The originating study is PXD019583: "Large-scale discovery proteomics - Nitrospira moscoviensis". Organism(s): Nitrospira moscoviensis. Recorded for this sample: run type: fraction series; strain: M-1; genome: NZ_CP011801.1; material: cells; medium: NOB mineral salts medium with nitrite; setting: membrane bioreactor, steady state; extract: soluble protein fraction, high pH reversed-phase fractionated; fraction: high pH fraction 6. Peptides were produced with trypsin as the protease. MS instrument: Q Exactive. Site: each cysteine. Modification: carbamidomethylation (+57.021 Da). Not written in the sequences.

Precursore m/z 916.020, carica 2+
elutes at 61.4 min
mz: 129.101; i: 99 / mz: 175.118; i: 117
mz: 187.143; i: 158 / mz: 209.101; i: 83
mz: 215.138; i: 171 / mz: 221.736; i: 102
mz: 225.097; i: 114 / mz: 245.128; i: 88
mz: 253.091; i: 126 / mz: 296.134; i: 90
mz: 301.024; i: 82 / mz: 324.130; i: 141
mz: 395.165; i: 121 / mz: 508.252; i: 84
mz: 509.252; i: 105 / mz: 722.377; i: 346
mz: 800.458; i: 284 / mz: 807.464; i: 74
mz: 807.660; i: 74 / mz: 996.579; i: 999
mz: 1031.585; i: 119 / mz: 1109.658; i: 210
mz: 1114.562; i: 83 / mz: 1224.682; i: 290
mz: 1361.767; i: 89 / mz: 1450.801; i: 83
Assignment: TLLAAHDIPVPAGTVVTR (confidence 90%)
Modifications: none
Formula: C82H139N23O24
Calculated monoisotopic mass: 1830.0363 Da
Explained intensity: 76%
Cleavages seen: 6 of 17
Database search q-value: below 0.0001
Protein match: D-alanine--D-alanine ligase (ddlB, A0A0K2G7W2)
Position in protein: 109-126
Organism: Nitrospira moscoviensis
Precursor neutral mass: 1830.025 Da
Peak assignments:
y10	996.579
b7	722.377
y12	1224.682
y8	800.458
y11	1109.658
b2	215.138
a2	187.143
internal AHD	324.130
internal HD	253.091
internal AAHD	395.165
b10	1031.585
y1	175.118
internal HD-CO	225.097
internal AH	209.101